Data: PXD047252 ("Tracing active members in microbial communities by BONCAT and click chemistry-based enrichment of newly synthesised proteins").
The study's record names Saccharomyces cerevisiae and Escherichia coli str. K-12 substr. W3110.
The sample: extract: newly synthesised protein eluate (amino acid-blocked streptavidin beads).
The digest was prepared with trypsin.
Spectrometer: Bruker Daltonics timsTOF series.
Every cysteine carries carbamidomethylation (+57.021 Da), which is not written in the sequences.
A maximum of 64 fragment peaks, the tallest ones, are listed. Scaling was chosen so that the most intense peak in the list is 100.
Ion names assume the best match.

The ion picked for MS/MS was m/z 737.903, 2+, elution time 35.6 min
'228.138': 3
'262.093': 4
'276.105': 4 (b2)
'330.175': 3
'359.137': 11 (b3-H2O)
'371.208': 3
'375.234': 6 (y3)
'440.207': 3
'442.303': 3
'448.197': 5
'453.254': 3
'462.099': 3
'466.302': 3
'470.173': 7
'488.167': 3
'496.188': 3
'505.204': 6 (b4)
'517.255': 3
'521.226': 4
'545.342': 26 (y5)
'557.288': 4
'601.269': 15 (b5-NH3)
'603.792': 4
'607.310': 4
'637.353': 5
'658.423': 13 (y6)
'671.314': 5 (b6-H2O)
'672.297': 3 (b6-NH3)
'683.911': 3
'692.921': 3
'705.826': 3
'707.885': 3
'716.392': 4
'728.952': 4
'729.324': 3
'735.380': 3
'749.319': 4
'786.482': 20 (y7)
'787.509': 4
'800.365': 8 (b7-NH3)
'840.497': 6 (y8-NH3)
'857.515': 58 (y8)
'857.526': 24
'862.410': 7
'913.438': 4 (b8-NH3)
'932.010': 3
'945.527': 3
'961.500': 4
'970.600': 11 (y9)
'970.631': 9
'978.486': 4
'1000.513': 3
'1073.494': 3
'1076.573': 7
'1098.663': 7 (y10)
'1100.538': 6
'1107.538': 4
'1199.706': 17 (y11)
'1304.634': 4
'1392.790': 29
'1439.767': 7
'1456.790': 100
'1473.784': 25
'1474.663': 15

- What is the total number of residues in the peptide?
  Number of residues: 13.

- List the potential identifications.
  1) QM(ox)TQLAQLGLLSR (0.99)

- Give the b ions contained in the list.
  b2 and b4.

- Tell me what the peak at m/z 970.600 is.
  At m/z 970.600: y9, corresponding to the last 9 residues (LAQLGLLSR), charge 1+.

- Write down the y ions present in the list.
  y3, y5, y6, y7, y8, y9, y10 and y11.

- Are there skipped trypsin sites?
  No, none.